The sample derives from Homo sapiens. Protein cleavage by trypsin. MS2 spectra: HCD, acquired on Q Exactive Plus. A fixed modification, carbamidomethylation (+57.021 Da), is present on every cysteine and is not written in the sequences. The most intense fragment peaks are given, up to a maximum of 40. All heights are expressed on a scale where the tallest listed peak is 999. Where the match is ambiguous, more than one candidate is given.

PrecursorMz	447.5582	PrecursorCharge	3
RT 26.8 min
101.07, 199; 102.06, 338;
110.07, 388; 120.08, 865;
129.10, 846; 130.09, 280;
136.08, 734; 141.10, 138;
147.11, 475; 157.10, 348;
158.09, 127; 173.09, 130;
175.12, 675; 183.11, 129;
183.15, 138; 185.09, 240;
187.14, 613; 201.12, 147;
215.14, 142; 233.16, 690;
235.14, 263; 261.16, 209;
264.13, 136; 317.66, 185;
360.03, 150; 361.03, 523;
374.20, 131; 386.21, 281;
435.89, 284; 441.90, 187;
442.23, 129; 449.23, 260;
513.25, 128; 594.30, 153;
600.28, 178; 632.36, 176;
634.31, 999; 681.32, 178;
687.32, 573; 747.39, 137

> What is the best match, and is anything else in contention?
1. SPATSPISSNSHR [0.99]

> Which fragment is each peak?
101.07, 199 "n/a"; 102.06, 338 "n/a";
110.07, 388 "Imm-H"; 120.08, 865 "n/a";
129.10, 846 "n/a"; 130.09, 280 "n/a";
136.08, 734 "n/a"; 141.10, 138 "n/a";
147.11, 475 "n/a"; 157.10, 348 "a2+";
158.09, 127 "y1-NH3+"; 173.09, 130 "n/a";
175.12, 675 "y1+"; 183.11, 129 "n/a";
183.15, 138 "n/a"; 185.09, 240 "b2+";
187.14, 613 "n/a"; 201.12, 147 "n/a";
215.14, 142 "n/a"; 233.16, 690 "n/a";
235.14, 263 "n/a"; 261.16, 209 "n/a";
264.13, 136 "n/a"; 317.66, 185 "n/a";
360.03, 150 "n/a"; 361.03, 523 "n/a";
374.20, 131 "n/a"; 386.21, 281 "n/a";
435.89, 284 "n/a"; 441.90, 187 "n/a";
442.23, 129 "n/a"; 449.23, 260 "y8++";
513.25, 128 "y4+"; 594.30, 153 "n/a";
600.28, 178 "y5+"; 632.36, 176 "n/a";
634.31, 999 "n/a"; 681.32, 178 "n/a";
687.32, 573 "y6+"; 747.39, 137 "n/a"

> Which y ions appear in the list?
y1, y4, y5, y6 and y8.

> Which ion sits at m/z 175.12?
m/z 175.12 is labelled y1+, which refers to the last residue (R), charge 1+.